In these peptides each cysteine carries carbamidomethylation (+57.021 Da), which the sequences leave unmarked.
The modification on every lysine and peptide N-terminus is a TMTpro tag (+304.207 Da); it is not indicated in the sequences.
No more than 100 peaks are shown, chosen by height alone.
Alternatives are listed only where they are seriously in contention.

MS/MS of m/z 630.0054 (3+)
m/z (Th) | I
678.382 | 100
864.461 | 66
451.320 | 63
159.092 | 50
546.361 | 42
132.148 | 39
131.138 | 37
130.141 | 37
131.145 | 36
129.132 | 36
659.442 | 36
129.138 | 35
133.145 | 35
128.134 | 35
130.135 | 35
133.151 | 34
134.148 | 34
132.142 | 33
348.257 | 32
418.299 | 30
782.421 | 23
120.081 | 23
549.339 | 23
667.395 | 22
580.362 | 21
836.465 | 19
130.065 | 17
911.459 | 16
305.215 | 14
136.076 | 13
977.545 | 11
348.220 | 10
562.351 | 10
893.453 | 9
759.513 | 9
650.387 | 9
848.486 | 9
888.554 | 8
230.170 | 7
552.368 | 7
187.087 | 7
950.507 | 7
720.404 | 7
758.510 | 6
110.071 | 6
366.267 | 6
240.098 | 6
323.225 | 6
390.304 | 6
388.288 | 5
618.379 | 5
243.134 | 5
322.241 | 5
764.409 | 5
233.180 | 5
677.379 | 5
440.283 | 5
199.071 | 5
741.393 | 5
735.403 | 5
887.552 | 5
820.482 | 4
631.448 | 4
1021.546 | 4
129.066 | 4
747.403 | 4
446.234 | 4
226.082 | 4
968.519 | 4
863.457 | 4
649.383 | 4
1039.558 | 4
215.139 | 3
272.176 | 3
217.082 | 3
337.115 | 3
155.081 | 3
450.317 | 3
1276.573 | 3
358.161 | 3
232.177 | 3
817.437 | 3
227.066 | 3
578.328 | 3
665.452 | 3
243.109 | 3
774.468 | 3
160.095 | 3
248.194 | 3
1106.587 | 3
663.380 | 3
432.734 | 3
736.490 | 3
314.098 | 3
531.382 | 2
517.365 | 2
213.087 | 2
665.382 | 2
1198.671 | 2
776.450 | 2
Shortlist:
#1 LMEWLEDSEK (confidence 99%)
Molecular formula: C72[13C]14H136N14[15N]4O26S | Monoisotopic mass: 1886.9945 Da | Mass error: -0.1 ppm | Neutral mass: 1886.994 Da | Residues the ladder does not order: none
Identified fragments: 128.134 reporter, 129.132 reporter, 129.138 reporter, 130.135 reporter, 130.141 reporter, 131.138 reporter, 131.145 reporter, 132.142 reporter, 132.148 reporter, 133.145 reporter, 133.151 reporter, 134.148 reporter, 159.092 W immonium, 160.095 W immonium isotope, 199.071 internal SE-H2O, 215.139 internal LE-CO, 217.082 internal SE, 243.134 internal LE, 305.215 intact tag, 358.161 internal LED, 390.304 a1, 418.299 b1, 451.320 y1, 549.339 b2, 562.351 y2-H2O, 580.362 y2, 649.383 y3-H2O, 650.387 a3, 667.395 y3, 678.382 b3, 764.409 y4-H2O, 782.421 y4, 836.465 a4, 864.461 b4, 893.453 y5-H2O, 911.459 y5, 977.545 b5, 1106.587 b6

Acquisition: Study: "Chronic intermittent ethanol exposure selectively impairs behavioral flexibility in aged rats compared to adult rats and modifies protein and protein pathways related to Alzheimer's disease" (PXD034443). organism=Rattus norvegicus. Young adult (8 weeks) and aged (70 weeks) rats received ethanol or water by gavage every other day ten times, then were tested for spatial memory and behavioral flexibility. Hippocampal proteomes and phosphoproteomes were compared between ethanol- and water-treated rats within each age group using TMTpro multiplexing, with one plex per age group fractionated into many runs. The sample: material: hippocampus; time: aged (70 weeks old at start); tmt mix: ethanol gavage and water gavage rats; fraction: 3. Proteins were cut into peptides with trypsin. The experiment used Q Exactive HF as its mass spectrometer.